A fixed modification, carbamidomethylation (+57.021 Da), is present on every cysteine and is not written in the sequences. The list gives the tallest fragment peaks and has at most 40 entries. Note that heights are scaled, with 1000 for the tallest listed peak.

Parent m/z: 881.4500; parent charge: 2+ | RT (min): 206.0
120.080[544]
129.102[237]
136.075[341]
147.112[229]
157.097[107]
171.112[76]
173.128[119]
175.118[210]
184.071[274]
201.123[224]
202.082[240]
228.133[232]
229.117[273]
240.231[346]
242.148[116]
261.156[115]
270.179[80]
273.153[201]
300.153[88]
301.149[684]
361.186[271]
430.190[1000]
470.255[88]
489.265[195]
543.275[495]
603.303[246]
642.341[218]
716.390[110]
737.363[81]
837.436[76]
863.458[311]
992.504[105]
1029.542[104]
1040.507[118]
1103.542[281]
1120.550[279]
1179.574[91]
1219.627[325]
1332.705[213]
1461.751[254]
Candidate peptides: {"(carb)-SAVELVQEFLNDLNK": 0.99}
PTMs: carbamylation on the N-terminus | Mass error: -5.1 ppm | Protein match: Protein zwilch homolog (ZWILCH, Q9H900) | Residues whose order the peaks leave open: S1-A2, D12-L13
Peaks accounted for:
147.112 → y1 +K
261.156 → y2 +N
489.265 → y4 +DL
603.303 → y5 +N
716.390 → y6 +L
863.458 → y7 +F
992.504 → y8 +E
1120.550 → y9 +Q
1219.627 → y10 +V
1332.705 → y11 +L
1461.751 → y12 +E
202.082 → b2 +(carb)-SA
301.149 → b3 +V
430.190 → b4 +E
543.275 → b5 +L
642.341 → b6 +V
129.102 → y1-H2O
1103.542 → y9-NH3
184.071 → b2-H2O
273.153 → a3
171.112 → internal AV
201.123 → internal VE-CO
228.133 → internal VQ
229.117 → internal VE
300.153 → internal AVE
120.080 → imm. F

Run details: Organism of origin: Homo sapiens. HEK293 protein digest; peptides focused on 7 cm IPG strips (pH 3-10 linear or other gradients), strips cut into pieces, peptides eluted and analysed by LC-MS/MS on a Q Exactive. Conditions of this sample: run type: fraction series; strain: HEK293; material: cells; dose: 1 mg peptide; fraction: 01. Digestion was done with trypsin. Fragment ions were generated by HCD.